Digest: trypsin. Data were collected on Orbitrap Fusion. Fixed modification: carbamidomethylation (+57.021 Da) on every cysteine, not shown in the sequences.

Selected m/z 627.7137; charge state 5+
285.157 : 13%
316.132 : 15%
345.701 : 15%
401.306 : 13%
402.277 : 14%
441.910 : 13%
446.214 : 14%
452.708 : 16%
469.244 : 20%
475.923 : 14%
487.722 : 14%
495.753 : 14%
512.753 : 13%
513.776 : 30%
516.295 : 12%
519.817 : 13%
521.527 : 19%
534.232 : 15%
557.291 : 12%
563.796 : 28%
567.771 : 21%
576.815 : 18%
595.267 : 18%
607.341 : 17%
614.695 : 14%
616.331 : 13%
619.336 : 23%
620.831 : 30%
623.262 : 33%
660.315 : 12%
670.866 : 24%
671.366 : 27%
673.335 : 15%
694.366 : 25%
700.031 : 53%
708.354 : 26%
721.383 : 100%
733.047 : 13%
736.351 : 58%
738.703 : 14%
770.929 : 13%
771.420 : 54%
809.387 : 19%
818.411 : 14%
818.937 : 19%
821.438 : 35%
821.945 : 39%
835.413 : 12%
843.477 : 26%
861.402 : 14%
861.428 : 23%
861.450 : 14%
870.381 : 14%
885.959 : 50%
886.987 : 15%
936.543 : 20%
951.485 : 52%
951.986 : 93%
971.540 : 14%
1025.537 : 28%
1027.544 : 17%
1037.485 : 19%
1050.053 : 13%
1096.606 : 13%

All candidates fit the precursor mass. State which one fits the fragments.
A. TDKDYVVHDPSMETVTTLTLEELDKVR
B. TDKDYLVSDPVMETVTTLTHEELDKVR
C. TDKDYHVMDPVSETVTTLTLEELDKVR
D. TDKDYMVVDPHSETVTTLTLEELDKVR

B
The matched b and y ions number 2 for A, 15 for B, 2 for C and 3 for D.

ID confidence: 99%
Peak labels: y3 at 402.277, y8 at 1025.537, y9²⁺ at 563.796, y11²⁺ at 670.866, y12²⁺ at 721.383, y13²⁺ at 770.929, y14²⁺ at 821.438, y15²⁺ at 885.959, y16²⁺ at 951.485, y18³⁺ at 700.031, b5 at 623.262, b6 at 736.351, b7 at 835.413, b9 at 1037.485, b10²⁺ at 567.771, a6 at 708.354, y11²⁺ M+1 at 671.366, y14²⁺ M+1 at 821.945, y16²⁺ M+1 at 951.986